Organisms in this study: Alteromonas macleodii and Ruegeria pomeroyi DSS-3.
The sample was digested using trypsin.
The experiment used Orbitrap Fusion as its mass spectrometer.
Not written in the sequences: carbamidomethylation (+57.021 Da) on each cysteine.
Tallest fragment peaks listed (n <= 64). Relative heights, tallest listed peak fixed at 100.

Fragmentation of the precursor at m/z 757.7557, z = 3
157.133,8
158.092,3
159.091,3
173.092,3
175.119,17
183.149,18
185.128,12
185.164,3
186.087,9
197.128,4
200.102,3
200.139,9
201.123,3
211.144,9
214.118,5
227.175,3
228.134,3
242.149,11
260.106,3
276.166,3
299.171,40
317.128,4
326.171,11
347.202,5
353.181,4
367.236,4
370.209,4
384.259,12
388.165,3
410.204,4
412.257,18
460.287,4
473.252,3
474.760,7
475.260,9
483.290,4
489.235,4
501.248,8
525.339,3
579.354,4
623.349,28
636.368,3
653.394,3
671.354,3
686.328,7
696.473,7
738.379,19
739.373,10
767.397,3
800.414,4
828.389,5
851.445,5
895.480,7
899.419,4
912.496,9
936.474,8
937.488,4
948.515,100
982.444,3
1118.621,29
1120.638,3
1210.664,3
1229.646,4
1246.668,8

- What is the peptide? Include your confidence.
  1) IANILAGMQIQGLPIDYIATR (99%)

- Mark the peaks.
  - 157.133: a2
- 158.092: y1-NH3
- 173.092: int. AT
- 175.119: y1
- 183.149: int. LP-CO
- 185.128: b2
- 186.087: int. AN
- 200.139: int. NI-CO
- 211.144: int. LP
- 227.175: int. IL
- 228.134: int. NI
- 242.149: int. QI
- 260.106: int. MQ
- 276.166: y2
- 299.171: b3
- 317.128: int. GMQ
- 326.171: int. PID
- 347.202: y3
- 370.209: int. QIQ
- 384.259: a4
- 388.165: int. AGMQ
- 412.257: b4
- 460.287: y4
- 474.760: y8(2+)
- 489.235: int. PIDY
- 501.248: int. MQIQ
- 525.339: b5
- 579.354: b6-NH3
- 623.349: y5
- 636.368: b7-NH3
- 653.394: b7
- 738.379: y6
- 912.496: b9
- 948.515: y8
- 1118.621: y10
- 1210.664: b12
- 1229.646: y11-NH3
- 1246.668: y11